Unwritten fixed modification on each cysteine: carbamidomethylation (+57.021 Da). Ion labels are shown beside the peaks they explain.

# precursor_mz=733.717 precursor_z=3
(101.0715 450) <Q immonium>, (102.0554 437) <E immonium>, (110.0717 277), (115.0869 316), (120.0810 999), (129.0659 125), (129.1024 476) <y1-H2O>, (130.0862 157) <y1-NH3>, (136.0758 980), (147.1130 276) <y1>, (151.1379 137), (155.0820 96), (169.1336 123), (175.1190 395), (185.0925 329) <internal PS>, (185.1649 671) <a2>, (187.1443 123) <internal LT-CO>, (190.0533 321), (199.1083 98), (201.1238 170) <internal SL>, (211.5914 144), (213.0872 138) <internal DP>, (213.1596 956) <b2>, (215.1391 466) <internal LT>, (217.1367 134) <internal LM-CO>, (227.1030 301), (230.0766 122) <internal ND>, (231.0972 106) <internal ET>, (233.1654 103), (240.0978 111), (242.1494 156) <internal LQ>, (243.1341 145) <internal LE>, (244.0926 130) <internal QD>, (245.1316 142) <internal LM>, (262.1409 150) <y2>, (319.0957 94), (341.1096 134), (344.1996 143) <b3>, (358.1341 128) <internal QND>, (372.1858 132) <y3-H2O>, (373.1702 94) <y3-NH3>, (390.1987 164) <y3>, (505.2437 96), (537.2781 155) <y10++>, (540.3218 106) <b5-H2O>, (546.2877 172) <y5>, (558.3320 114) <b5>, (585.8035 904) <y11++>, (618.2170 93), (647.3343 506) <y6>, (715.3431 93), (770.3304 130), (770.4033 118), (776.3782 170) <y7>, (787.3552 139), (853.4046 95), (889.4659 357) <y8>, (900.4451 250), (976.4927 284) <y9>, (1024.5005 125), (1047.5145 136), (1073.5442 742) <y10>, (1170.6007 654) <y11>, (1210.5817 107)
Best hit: VLMLTLQNDPPSLETGVQDK via the M+1 peak - fairly confident, 85%; or none of these - doubtful, 15%
Modifications: none
Elemental formula: C95H160N24O33S
Monoisotopic mass: 2197.1300 Da
Cleavages seen: 13 of 19
Source protein: Serine/threonine-protein kinase OSR1 (OXSR1, O95747)
Position in protein: 235-254
Organism: Homo sapiens
Order taken from the database: V1-L2, L4-T5, L6-D9, G16-V17

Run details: Source organism: Homo sapiens. Sample details: material: T lymphocyte nuclei; extract: TiO2 phosphopeptide enrichment; silac mix: resting vs IL-2 stimulated 5 min. Peptides were generated by digestion with trypsin. The experiment used HCD for fragmentation.